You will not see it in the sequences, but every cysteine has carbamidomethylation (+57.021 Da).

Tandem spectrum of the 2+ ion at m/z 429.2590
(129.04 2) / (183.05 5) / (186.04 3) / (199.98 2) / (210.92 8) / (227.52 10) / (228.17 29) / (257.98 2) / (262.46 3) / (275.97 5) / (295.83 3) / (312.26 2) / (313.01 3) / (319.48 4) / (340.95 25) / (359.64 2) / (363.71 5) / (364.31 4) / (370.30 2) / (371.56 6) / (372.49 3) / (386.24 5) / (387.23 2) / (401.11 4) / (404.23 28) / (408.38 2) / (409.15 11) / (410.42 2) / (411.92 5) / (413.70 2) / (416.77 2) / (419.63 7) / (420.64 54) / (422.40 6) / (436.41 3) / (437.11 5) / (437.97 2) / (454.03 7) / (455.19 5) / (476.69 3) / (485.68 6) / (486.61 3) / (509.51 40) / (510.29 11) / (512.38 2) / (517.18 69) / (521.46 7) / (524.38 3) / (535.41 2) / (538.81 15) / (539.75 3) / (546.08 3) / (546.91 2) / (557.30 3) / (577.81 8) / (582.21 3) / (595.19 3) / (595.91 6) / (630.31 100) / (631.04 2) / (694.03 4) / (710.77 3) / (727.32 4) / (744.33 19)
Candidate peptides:
- LNIIQEK [0.99]
Modifications: none | Formula: C38H68N10O12 | Explained intensity: 58% | Protein: GGGtGRT protein (Amuc_1903, B2UNK1) | Protein's organism: Akkermansia muciniphila
Identified fragments:
m/z 129.04: y_1-H2O+
m/z 199.98: a_2+
m/z 210.92: b_2-NH3+
m/z 228.17: b_2+
m/z 275.97: y_2+
m/z 340.95: b_3+
m/z 404.23: y_3+
m/z 420.64: prec-H2O++
m/z 437.11: b_4-NH3+
m/z 517.18: y_4+
m/z 582.21: b_5+
m/z 630.31: y_5+
m/z 727.32: y_6-NH3+
m/z 744.33: y_6+

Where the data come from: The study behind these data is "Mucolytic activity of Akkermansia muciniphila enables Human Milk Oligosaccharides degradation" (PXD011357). Species of origin: Akkermansia muciniphila ATCC BAA-835. The digest was prepared with trypsin. For these measurements the instrument was LTQ Orbitrap and fragmentation was done by CID. Fragment tolerance: 0.5 m/z.